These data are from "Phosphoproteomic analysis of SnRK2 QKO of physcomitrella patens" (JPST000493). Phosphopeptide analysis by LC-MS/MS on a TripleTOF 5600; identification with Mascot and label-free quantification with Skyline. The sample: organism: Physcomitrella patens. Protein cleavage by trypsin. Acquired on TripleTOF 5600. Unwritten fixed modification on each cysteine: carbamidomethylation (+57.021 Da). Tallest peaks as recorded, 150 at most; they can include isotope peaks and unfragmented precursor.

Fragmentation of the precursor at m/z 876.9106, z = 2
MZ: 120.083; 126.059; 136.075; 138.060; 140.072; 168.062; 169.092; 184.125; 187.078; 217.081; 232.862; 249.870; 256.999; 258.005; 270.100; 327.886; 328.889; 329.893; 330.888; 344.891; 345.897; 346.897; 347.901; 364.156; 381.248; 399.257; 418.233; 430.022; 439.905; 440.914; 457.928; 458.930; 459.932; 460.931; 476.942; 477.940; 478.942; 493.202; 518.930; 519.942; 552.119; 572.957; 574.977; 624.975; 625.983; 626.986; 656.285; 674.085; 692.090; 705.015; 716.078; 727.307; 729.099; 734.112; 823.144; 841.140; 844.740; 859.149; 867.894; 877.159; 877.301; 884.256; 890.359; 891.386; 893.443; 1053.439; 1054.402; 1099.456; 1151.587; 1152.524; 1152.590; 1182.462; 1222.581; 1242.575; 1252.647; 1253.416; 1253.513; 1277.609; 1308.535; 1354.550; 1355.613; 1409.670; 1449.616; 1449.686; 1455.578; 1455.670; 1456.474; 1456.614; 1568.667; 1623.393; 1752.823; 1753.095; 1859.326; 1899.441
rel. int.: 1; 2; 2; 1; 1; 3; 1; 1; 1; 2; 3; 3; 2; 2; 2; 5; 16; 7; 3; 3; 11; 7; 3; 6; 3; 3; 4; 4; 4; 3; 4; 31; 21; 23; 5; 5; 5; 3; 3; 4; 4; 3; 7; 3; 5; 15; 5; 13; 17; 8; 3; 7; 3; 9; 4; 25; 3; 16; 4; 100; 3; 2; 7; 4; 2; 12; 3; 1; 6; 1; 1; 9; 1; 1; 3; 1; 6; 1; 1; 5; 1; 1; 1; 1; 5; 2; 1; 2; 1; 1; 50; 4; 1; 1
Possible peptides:
  IALTTAEYYAYECGK: high, 90%
PTMs: only the fixed ones
Mass error: -0.6 ppm
Share of listed intensity explained: 12%
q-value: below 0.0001
Order taken from the database: I1-A2, A10-Y11, C13-K15
Labelled peaks: 364.16 y(3); 493.20 y(4); 727.31 y(6); 890.36 y(7); 1053.44 y(8); 1182.46 y(9); 1253.51 y(10); 1354.55 y(11); 1455.58 y(12); 1568.67 y(13); 399.26 b(4); 381.25 b(4)-H2O; 1242.58 b(11)-H2O; 867.89 precursor-H2O++; 136.08 imm(Y)